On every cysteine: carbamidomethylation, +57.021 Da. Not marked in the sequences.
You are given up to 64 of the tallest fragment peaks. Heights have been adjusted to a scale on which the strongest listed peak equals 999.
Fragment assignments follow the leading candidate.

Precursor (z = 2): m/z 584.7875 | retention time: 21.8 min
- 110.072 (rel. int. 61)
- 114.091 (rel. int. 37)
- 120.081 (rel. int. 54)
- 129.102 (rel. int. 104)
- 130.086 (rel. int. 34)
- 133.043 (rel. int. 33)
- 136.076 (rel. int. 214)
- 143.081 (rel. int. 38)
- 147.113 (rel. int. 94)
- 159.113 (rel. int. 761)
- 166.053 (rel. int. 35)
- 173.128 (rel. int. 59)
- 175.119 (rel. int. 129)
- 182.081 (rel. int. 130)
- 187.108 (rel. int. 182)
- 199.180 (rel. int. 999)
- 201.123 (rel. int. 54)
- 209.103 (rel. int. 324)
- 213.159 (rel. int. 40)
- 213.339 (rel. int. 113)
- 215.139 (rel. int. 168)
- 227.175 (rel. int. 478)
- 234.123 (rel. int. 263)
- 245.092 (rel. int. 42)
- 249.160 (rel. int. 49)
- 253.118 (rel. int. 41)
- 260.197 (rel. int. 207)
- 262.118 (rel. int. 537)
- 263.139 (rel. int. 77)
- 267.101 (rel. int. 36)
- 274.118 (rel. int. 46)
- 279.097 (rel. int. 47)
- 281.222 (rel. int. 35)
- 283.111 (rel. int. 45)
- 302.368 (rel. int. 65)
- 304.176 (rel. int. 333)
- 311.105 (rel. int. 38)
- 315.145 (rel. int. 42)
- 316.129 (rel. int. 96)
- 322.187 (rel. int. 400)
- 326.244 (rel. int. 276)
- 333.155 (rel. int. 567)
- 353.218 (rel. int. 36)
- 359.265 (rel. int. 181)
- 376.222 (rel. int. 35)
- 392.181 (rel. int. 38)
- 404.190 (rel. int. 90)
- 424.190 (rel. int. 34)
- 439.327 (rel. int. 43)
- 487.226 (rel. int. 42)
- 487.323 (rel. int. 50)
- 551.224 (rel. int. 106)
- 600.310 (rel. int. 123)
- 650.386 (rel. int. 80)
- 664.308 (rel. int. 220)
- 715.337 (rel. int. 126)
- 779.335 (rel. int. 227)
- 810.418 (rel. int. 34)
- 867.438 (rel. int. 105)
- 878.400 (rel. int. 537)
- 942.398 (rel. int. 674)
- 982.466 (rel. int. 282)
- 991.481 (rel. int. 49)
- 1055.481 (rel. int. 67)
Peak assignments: [(175.119, "y1 +R"), (404.190, "y3 +ND"), (551.224, "y4 +M[Oxidation]"), (664.308, "y5 +I"), (779.335, "y6 +D"), (942.398, "y7 +Y"), (1055.481, "y8 +I"), (227.175, "b2 +II"), (487.226, "y4-64"), (600.310, "y5-64"), (715.337, "y6-64"), (878.400, "y7-64"), (991.481, "y8-64"), (199.180, "a2"), (392.181, "internal IYD"), (136.076, "immonium Y")]
Candidate: IIYDIM[Oxidation]NDR
Confidence: 99%
Mods: oxidation on M6
Elemental formula: C50H81N13O17S
Theoretical neutral mass: 1167.5594 Da
Precursor error: +0.9 ppm
Share of listed intensity explained: 39%
Bond coverage: 7 of 8
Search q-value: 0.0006
Measured neutral mass: 1167.560 Da

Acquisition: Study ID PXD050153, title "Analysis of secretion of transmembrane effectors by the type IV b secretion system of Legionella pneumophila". The sample was prepared from Legionella pneumophila. Digestion protease: trypsin. Run on Q Exactive, fragmented with HCD.